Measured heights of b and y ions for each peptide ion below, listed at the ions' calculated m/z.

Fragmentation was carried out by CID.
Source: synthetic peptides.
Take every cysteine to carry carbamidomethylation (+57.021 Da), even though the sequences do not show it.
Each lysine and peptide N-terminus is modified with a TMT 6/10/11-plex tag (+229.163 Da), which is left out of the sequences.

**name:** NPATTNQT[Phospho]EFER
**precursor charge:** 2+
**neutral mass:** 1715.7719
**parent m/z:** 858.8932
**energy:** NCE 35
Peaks
304.162=8 [y2] 344.213=83 [b1] 441.266=3 [b2]
445.176=1 [y6 2+] 451.230=38 [y3] 512.303=21 [b3]
580.273=90 [y4] 603.245=2 [y9 2+] 613.351=24 [b4]
638.764=5 [y10 2+] 687.290=6 [y11 2+] 714.398=14 [b5]
761.287=16 [y5] 828.441=100 [b6] 889.345=2 [y6]
956.500=19 [b7] 1003.388=11 [y7] 1104.436=10 [y8]
1137.514=2 [b8] 1205.483=6 [y9] 1266.557=10 [b9]
1276.521=51 [y10] 1373.573=50 [y11] 1413.625=9 [b10]
1542.667=13 [b11]

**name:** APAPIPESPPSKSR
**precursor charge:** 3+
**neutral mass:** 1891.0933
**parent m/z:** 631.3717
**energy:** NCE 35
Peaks
301.207=26 [b1] 398.260=1 [b2] 402.250=4 [y5 2+]
450.777=32 [y6 2+] 469.297=25 [b3] 494.293=79 [y7 2+]
558.814=2 [y8 2+] 607.341=77 [y9 2+] 619.409=5 [y3]
663.883=2 [y10 2+] 679.434=47 [b5] 706.441=3 [y4]
712.409=24 [y11 2+] 747.927=5 [y12 2+] 796.454=100 [y13 2+]
803.494=11 [y5] 815.982=2 [b12 2+] 859.498=9 [b13 2+]
900.546=18 [y6] 905.529=22 [b7] 987.578=6 [y7]
992.561=8 [b8] 1116.621=3 [y8] 1213.674=25 [y9]

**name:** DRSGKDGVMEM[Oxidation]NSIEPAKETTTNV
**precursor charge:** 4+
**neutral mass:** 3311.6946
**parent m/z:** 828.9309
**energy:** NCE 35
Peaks
345.197=2 [b1] 373.217=5 [b6 3+] 511.941=3 [b10 3+]
559.322=16 [b6 2+] 587.833=1 [b7 2+] 595.335=13 [y9 2+]
598.967=2 [b12 3+] 627.978=9 [b13 3+] 637.367=1 [b8 2+]
659.856=13 [y10 2+] 665.673=25 [b14 3+] 702.887=7 [b9 2+]
708.687=100 [b15 3+] 716.398=2 [y11 2+] 741.038=8 [b16 3+]
759.914=2 [y12 2+] 764.717=8 [b17 3+] 767.408=9 [b10 2+]
883.803=14 [b18 3+] 897.948=2 [b12 2+] 926.817=9 [b19 3+]
941.464=4 [b13 2+] 954.975=4 [y15 2+] 960.500=10 [b20 3+]
990.176=3 [y23 3+] 994.182=14 [b21 3+] 998.006=12 [b14 2+]
1021.573=7 [y7] 1027.865=12 [b22 3+] 1062.527=25 [b15 2+]
1065.879=12 [b23 3+] 1092.610=1 [y8] 1098.540=1 [y18 2+]
1117.637=1 [b6] 1189.663=20 [y9] 1318.705=6 [y10]

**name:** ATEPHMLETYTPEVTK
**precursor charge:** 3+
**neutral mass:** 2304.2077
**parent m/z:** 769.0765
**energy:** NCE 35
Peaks
376.276=13 [y1] 383.208=9 [b5 2+] 402.255=7 [b2]
448.729=10 [b6 2+] 452.271=3 [y6 2+] 477.323=12 [y2]
505.271=10 [b7 2+] 531.298=16 [b3] 569.792=28 [b8 2+]
576.392=6 [y3] 620.316=21 [b9 2+] 628.350=3 [b4]
701.847=12 [b10 2+] 705.434=7 [y4] 752.371=95 [b11 2+]
800.898=1 [b12 2+] 802.487=100 [y5] 865.419=6 [b13 2+]
887.966=16 [y13 2+] 896.450=3 [b6] 903.535=30 [y6]
914.953=17 [b14 2+] 952.487=2 [y14 2+] 965.477=13 [b15 2+]
1009.534=2 [b7] 1066.598=11 [y7] 1138.576=2 [b8]
1167.646=7 [y8] 1296.688=2 [y9] 1402.687=1 [b10]
1409.773=2 [y10] 1503.735=3 [b11]

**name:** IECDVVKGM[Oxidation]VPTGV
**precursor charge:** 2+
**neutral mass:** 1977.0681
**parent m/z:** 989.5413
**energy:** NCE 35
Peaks
343.254=4 [b1] 373.208=13 [y4] 472.277=8 [y5]
632.328=2 [b3] 651.878=16 [b7 2+] 673.881=2 [y11 2+]
676.333=2 [y7] 680.389=12 [b8 2+] 747.354=37 [b4]
753.896=47 [y12 2+] 803.441=100 [b10 2+] 818.418=2 [y13 2+]
846.423=10 [b5] 851.967=6 [b11 2+] 902.491=19 [b12 2+]
931.002=9 [b13 2+] 945.491=20 [b6] 1033.591=9 [y8]
1132.660=3 [y9] 1231.728=13 [y10] 1302.749=12 [b7]
1346.755=1 [y11] 1359.771=3 [b8] 1506.786=6 [y12]
1605.875=7 [b10] 1635.828=2 [y13]

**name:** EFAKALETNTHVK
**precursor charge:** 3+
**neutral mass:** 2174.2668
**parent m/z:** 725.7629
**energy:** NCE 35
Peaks
357.229=5 [y4 2+] 359.213=21 [b1] 376.276=90 [y1]
414.250=5 [y5 2+] 464.774=8 [y6 2+] 467.792=10 [b4 2+]
475.344=62 [y2] 503.310=44 [b5 2+] 506.281=13 [b2]
529.296=5 [y7 2+] 559.852=28 [b6 2+] 577.318=10 [b3]
585.838=8 [y8 2+] 612.403=44 [y3] 621.356=8 [y9 2+]
624.374=100 [b7 2+] 674.897=41 [b8 2+] 713.451=49 [y4]
731.919=21 [b9 2+] 782.443=62 [b10 2+] 799.985=13 [y10 2+]
827.494=23 [y5] 835.504=13 [y11 2+] 850.972=79 [b11 2+]
900.506=59 [b12 2+] 909.038=33 [y12 2+] 928.541=31 [y6]
934.576=8 [b4] 1005.613=8 [b5] 1057.584=18 [y7]
1118.697=5 [b6] 1170.668=5 [y8] 1247.740=10 [b7]
1348.788=3 [b8] 1462.831=5 [b9] 1563.878=5 [b10]

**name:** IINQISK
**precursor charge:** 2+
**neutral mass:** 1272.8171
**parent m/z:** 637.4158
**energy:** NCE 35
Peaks
343.254=68 [b1] 376.276=21 [y1] 456.338=42 [b2]
463.308=63 [y2] 466.292=4 [y6 2+] 570.381=28 [b3]
576.392=40 [y3] 698.440=41 [b4] 704.450=22 [y4]
811.524=37 [b5] 818.493=74 [y5] 898.556=15 [b6]
931.577=100 [y6]

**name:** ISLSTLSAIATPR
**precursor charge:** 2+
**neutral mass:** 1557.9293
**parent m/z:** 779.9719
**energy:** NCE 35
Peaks
272.172=6 [y2] 343.254=33 [b1] 373.219=5 [y3]
430.286=30 [b2] 444.257=8 [y4] 543.370=20 [b3]
557.341=8 [y5] 628.378=11 [y6] 630.402=24 [b4]
715.410=27 [y7] 731.450=23 [b5] 828.494=18 [y8]
844.534=20 [b6] 929.541=26 [y9] 931.566=17 [b7]
1002.603=21 [b8] 1016.573=56 [y10] 1115.687=26 [b9]
1129.658=26 [y11] 1186.724=18 [b10] 1216.690=100 [y12]
1287.772=12 [b11] 1384.825=5 [b12]

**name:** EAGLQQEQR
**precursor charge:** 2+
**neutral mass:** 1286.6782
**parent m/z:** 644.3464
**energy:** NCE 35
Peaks
303.178=64 [y2] 359.213=39 [b1] 429.725=3 [y7 2+]
430.250=20 [b2] 432.220=6 [y3] 465.244=1 [y8 2+]
487.271=30 [b3] 560.279=11 [y4] 600.355=59 [b4]
688.337=11 [y5] 728.414=58 [b5] 801.421=8 [y6]
856.473=40 [b6] 858.443=36 [y7] 929.480=68 [y8]
985.515=100 [b7] 1113.574=28 [b8]

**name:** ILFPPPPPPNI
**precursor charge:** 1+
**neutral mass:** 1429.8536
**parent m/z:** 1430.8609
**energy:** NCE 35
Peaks
440.250=20 [y4] 456.338=2 [b2] 537.303=17 [y5]
603.407=9 [b3] 634.356=99 [y6] 700.460=6 [b4]
731.409=17 [y7] 797.512=2 [b5] 828.461=100 [y8]
894.565=2 [b6] 975.530=5 [y9] 991.618=1 [b7]
1088.614=1 [y10] 1299.766=5 [b10]

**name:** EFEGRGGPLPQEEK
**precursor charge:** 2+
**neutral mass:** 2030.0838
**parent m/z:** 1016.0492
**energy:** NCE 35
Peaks
359.213=9 [b1] 376.276=25 [y1] 505.318=40 [y2]
506.281=17 [b2] 586.817=1 [b9 2+] 634.361=14 [y3]
635.324=27 [b3] 670.380=3 [y10 2+] 692.345=7 [b4]
699.372=55 [b11 2+] 762.419=3 [y4] 763.412=16 [y12 2+]
828.415=20 [b13 2+] 836.946=68 [y13 2+] 848.446=19 [b5]
859.472=100 [y5] 905.468=6 [b6] 962.489=13 [b7]
972.556=11 [y6] 1059.542=3 [b8] 1069.609=13 [y7]
1126.631=14 [y8] 1172.626=48 [b9] 1183.652=33 [y9]
1269.679=2 [b10] 1339.753=3 [y10] 1396.775=23 [y11]
1397.737=22 [b11] 1525.817=17 [y12] 1526.780=30 [b12]
1655.823=24 [b13] 1672.886=10 [y13]

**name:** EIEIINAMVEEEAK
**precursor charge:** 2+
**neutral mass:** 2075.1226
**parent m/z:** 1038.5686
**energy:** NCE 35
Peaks
359.213=23 [b1] 376.276=13 [y1] 447.313=23 [y2]
472.297=21 [b2] 576.355=17 [y3] 601.339=100 [b3]
705.398=30 [y4] 714.424=81 [b4] 827.508=59 [b5]
834.441=38 [y5] 933.509=35 [y6] 941.551=43 [b6]
1012.588=48 [b7] 1064.550=43 [y7] 1135.587=37 [y8]
1143.628=32 [b8] 1242.697=24 [b9] 1249.630=79 [y9]
1362.714=62 [y10] 1371.739=16 [b10] 1475.798=30 [y11]
1500.782=10 [b11] 1604.840=22 [y12] 1629.824=15 [b12]
1700.861=9 [b13] 1717.924=14 [y13]

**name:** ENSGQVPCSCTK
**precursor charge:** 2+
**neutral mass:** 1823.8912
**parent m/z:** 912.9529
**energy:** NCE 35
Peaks
359.213=2 [b1] 376.276=4 [y1] 473.256=3 [b2]
477.323=3 [y2] 560.288=4 [b3] 617.309=4 [b4]
637.354=3 [y3] 724.386=7 [y4] 745.368=45 [b5]
844.436=51 [b6] 884.417=4 [y5] 941.489=1 [b7]
981.469=100 [y6] 1080.538=13 [y7] 1101.520=3 [b8]
1188.552=2 [b9] 1208.596=2 [y8] 1265.618=4 [y9]
1348.582=1 [b10] 1352.650=2 [y10] 1449.630=2 [b11]
1466.693=4 [y11]

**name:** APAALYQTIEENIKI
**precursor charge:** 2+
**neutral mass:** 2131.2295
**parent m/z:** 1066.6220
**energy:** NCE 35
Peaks
301.207=4 [b1] 398.260=2 [b2] 469.297=9 [b3]
489.360=21 [y2] 540.334=20 [b4] 602.444=8 [y3]
653.418=23 [b5] 716.487=18 [y4] 796.958=2 [y11 2+]
816.482=19 [b6] 845.529=23 [y5] 916.522=11 [y14 2+]
944.540=21 [b7] 974.572=34 [y6] 1001.075=100 [b14 2+]
1045.588=13 [b8] 1087.656=15 [y7] 1158.672=10 [b9]
1188.704=29 [y8] 1287.715=14 [b10] 1316.762=20 [y9]
1416.757=12 [b11] 1479.826=30 [y10] 1530.800=7 [b12]
1592.910=11 [y11] 1643.884=11 [b13] 1663.947=4 [y12]
1734.984=2 [y13] 1832.037=29 [y14]